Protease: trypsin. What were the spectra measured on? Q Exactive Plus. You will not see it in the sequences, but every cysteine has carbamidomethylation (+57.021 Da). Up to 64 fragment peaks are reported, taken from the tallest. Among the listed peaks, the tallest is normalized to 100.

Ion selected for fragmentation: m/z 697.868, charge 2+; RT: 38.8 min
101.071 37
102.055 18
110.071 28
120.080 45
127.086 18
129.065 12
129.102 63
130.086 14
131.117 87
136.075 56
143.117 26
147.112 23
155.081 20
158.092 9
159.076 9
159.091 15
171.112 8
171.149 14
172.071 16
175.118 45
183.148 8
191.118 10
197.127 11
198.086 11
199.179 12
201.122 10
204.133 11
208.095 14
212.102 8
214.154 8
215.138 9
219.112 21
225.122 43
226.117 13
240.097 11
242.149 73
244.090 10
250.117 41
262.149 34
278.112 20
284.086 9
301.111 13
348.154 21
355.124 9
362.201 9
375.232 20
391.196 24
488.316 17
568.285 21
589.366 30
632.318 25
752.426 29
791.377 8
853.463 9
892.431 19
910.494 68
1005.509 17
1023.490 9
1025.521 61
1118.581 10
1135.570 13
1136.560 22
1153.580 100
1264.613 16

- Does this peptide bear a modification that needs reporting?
  The answer is no.

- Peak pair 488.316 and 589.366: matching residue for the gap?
  It works out to 101.050, which fits threonine (T) (residue mass 101.048).

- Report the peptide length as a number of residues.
  The peptide has 12 residues.

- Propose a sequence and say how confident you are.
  {"LQQDGTYTLISR": "very high, 99%"}

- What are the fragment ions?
  101.07  imm. Q
136.08  imm. Y
158.09  y1-NH3
159.08  int. GT
175.12  y1
197.13  int. TL-H2O
201.12  int. IS
214.15  a2
215.14  int. TL
225.12  b2-NH3
242.15  b2
244.09  int. QD
262.15  y2
301.11  int. QDG
375.23  y3
488.32  y4
568.29  y10-H2O^2+
589.37  y5
632.32  y11-H2O^2+
752.43  y6
910.49  y8
1025.52  y9
1135.57  y10-H2O
1136.56  y10-NH3
1153.58  y10
1264.61  y11-NH3